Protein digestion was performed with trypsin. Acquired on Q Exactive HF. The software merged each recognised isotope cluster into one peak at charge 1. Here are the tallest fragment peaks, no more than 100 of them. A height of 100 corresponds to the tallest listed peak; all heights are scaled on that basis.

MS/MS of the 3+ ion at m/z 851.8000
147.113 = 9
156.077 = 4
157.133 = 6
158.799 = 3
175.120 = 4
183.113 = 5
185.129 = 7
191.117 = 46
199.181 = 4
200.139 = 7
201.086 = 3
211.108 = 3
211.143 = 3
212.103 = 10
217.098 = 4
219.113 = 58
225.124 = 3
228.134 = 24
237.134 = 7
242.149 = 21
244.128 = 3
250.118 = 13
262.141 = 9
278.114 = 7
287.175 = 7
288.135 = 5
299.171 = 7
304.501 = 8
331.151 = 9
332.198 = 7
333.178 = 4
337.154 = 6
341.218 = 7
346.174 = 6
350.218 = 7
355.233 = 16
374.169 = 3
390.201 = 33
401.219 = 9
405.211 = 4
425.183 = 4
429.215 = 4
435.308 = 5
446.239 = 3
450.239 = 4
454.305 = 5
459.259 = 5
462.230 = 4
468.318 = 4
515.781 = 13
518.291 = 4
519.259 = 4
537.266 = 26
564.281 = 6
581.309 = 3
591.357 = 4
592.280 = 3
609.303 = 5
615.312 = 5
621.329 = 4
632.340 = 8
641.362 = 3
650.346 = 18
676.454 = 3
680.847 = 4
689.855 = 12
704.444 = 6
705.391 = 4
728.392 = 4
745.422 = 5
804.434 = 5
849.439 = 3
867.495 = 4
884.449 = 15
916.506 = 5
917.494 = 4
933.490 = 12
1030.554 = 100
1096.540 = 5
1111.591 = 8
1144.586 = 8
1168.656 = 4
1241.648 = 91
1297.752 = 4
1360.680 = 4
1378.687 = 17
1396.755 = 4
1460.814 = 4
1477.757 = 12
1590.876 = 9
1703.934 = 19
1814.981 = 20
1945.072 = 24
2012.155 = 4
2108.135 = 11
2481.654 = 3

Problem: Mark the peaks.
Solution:
- 147.113: y1 +K
- 262.141: y2 +D
- 333.178: y3 +A
- 390.201: y4 +G
- 537.266: y5 +F
- 650.346: y6 +L
- 933.490: y9 +PSV
- 1030.554: y10 +P
- 515.781: y10^2+
- 1144.586: y11 +N
- 1241.648: y12 +P
- 621.329: y12^2+
- 1378.687: y13 +H
- 689.855: y13^2+
- 1477.757: y14 +V
- 1590.876: y15 +L
- 1703.934: y16 +L
- 916.506: y17^2+ +Q
- 1945.072: y18 +L
- 2108.135: y19 +Y
- 1111.591: y20^2+ +N
- 219.113: b2 +FA
- 332.198: b3 +L
- 446.239: b4 +N
- 609.303: b5 +Y
- 705.391: b12^2+
- 244.128: y2-H2O
- 519.259: y5-H2O
- 632.340: y6-H2O
- 564.281: y11-NH3^2+
- 1360.680: y13-H2O
- 680.847: y13-H2O^2+
- 1814.981: y17-NH3
- 429.215: b4-NH3
- 592.280: b5-NH3
- 191.117: a2
- 581.309: a5
- 157.133: int(AL-CO)
- 185.129: int(AL)
- 200.139: int(LN-CO)
- 212.103: int(PN)
- 228.134: int(LN)
- 237.134: int(VH)
- 242.149: int(LQ)
- 250.118: int(NY-CO)
- 278.114: int(NY)
- 299.171: int(ALN)
- 350.218: int(LVH)
- 355.233: int(LQL)
- 405.211: int(YLQ)
- 462.230: int(ALNY)
- 468.318: int(LQLL)
- 641.362: int(PPSVLF)

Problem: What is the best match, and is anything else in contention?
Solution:
- FALNYLQLLVHPNPPSVLFGADK (firm, 99%)

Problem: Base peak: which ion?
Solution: Assignment for m/z 1030.554: y10, i.e. the last 10 residues (PPSVLFGADK), charge 1+.

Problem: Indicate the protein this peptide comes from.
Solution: Symplekin (SYMPK, Q92797), residues 752 to 774.